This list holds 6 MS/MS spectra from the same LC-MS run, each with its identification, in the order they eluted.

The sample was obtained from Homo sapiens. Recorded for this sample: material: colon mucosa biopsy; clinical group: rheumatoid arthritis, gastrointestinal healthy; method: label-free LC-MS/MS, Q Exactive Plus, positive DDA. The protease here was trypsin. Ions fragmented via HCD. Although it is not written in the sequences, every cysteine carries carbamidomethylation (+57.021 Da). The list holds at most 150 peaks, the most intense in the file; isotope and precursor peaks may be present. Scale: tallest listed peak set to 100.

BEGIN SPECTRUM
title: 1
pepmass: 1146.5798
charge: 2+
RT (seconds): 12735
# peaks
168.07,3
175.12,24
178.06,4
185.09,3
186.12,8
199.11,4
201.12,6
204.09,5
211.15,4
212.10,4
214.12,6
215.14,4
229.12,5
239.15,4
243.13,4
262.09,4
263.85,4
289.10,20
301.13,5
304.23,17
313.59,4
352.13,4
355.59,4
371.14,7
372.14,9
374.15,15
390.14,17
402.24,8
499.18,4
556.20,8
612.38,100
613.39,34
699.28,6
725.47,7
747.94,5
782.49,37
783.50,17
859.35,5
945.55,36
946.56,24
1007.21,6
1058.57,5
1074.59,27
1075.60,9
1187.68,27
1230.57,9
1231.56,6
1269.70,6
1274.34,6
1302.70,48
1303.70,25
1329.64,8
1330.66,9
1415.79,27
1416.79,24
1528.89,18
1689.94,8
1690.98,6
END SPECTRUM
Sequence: NVCQTCLLDLEYGLPIQVR as its M+1 isotope - fairly high
Organism: Homo sapiens
Ions assigned:
y1 175.12
a2 186.12
internal LD-CO 201.12
internal LP 211.15
b2 214.12
internal LE-CO 215.14
internal LD 229.12
internal LE 243.13
internal TC 262.09
internal CQ 289.10
internal CQT-H2O 372.14
b3 374.15
internal CQT 390.14
y3 402.24
y5 612.38
y5 13C 613.39
y6 725.47
y7 782.49
y7 13C 783.50
b7-NH3 859.35
y8 945.55
y8 13C 946.56
y9 1074.59
y9 13C 1075.60
y10 1187.68
y11 1302.70
y11 13C 1303.70
y12 1415.79
y12 13C 1416.79
y13 1528.89

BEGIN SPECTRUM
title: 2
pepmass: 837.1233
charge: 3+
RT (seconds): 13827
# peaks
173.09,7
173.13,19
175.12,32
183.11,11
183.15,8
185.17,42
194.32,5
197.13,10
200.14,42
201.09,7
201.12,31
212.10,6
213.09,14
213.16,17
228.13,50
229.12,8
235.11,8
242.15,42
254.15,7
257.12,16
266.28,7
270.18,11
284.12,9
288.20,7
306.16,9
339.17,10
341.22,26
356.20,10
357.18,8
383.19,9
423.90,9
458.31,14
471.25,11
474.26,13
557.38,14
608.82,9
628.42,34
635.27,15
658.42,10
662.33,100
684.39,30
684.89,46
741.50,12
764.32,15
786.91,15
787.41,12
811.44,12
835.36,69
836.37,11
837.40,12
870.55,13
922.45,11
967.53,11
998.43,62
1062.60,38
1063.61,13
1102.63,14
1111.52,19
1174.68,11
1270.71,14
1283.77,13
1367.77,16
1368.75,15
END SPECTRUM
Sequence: SIQQVLQTQDPPATMELAVAVLR as its M+1 isotope - fairly high
Organism: Homo sapiens
Ions assigned:
a2 173.13
y1 175.12
b2-H2O 183.11
b2 201.12
internal AVA 242.15
internal VAV 270.18
y2 288.20
internal QVL 341.22
y4 458.31
y5 557.38
y6 628.42
y13^2 684.39
y13^2 13C 684.89
y7 741.50
y8 870.55
y10 1102.63
y12 1270.71
y13 1367.77

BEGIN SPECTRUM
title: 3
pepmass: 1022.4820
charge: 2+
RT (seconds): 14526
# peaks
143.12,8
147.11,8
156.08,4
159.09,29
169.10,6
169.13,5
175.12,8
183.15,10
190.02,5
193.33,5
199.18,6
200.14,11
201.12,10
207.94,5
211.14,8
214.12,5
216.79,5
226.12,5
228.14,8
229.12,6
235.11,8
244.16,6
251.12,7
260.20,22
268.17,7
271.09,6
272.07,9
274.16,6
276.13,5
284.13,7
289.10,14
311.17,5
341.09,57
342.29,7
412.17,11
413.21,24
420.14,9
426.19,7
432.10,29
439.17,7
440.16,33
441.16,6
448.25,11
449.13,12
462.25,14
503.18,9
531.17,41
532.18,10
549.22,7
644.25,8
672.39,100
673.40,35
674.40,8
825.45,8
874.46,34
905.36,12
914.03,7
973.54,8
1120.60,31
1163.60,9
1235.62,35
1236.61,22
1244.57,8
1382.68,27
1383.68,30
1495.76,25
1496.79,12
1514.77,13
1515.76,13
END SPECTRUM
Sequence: QCCVLFDFVSDPLSDLK as its M+1 isotope - fairly high
Ions assigned:
y1 147.11
internal PL-CO 183.15
internal LS 201.12
internal PL 211.14
internal DL 229.12
y2 260.20
b2-H2O 271.09
b2-NH3 272.07
b2 289.10
internal SDPL 413.21
internal CCV 420.14
b3-NH3 432.10
b3 449.13
y4 462.25
b4-NH3 531.17
b4-NH3 13C 532.18
b5-NH3 644.25
y6 672.39
y6 13C 673.40
y8 874.46
b7-H2O 905.36
y9 973.54
y10 1120.60
y11 1235.62
y12 1382.68
y12 13C 1383.68
y13 1495.76

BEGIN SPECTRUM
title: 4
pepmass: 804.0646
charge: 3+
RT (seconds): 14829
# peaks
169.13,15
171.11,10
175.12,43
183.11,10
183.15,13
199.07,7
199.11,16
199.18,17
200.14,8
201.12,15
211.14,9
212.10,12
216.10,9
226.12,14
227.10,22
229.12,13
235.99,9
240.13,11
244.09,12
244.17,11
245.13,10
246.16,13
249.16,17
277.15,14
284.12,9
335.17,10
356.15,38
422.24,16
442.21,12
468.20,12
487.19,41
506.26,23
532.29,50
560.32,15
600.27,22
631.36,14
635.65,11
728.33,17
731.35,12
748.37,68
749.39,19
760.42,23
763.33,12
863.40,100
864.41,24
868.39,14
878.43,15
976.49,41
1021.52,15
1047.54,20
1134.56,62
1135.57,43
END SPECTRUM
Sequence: IYPEEMIQTGISAIDGMNSIAR as its M+1 isotope - fairly high
Organism: Homo sapiens
Ions assigned:
internal GI 171.11
y1 175.12
internal IS-H2O 183.11
internal PE-CO 199.11
internal IS 201.12
internal PE 227.10
internal ID 229.12
internal MI 245.13
y2 246.16
a2 249.16
b2 277.15
internal PEE 356.15
internal PEEM 487.19
y5 560.32
internal PEEMI 600.27
internal PEEMIQ 728.33
y7-NH3 731.35
y7 748.37
b6 763.33
y8 863.40
y8 13C 864.41
y9 976.49
y10 1047.54
y11 1134.56
y11 13C 1135.57

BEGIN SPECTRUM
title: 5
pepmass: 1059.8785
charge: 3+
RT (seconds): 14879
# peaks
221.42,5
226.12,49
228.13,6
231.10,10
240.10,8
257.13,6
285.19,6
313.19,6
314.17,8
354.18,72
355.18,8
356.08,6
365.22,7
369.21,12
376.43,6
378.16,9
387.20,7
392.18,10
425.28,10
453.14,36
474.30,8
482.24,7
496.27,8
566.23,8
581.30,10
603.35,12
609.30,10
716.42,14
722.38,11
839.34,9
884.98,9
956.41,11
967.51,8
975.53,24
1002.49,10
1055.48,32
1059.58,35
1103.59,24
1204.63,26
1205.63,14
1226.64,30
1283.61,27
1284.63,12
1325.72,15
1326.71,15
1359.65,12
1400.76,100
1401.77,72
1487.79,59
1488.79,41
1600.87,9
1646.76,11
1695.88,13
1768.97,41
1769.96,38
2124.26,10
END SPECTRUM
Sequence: QLYCYEVVPQQPALSPVTQCVLESVLR as its M+1 isotope - fairly high
Organism: Homo sapiens
Ions assigned:
internal PQ 226.12
internal QQ 257.13
internal PQQ 354.18
internal PQQ 13C 355.18
internal PALS 369.21
b3-H2O 387.20
internal YEV 392.18
internal CYE 453.14
y4 474.30
y5 603.35
y6 716.42
b6-H2O 839.34
y16^2 884.98
b7 956.41
y8 975.53
b8 1055.48
y9 1103.59
y10 1204.63
y10 13C 1205.63
y12 1400.76
y12 13C 1401.77
y13 1487.79
y13 13C 1488.79
y14 1600.87
y16 1768.97
y16 13C 1769.96

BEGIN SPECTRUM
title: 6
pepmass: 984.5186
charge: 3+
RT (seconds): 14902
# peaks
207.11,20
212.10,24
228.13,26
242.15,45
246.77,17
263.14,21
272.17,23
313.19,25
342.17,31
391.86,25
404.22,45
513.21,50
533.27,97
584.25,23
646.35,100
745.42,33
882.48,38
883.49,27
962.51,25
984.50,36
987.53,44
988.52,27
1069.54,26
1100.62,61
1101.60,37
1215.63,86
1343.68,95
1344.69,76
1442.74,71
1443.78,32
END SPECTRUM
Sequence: VVLQAANADIQQAWVQDINQVLETQR as its M+1 isotope - fairly high
Organism: Homo sapiens
Ions assigned:
internal VQ 228.13
internal LQ 242.15
internal LQA 313.19
y3 404.22
y4 533.27
y5 646.35
y6 745.42
b9 882.48
b9 13C 883.49
y8 987.53
y9 1100.62
y10 1215.63
y11 1343.68
y11 13C 1344.69
y12 1442.74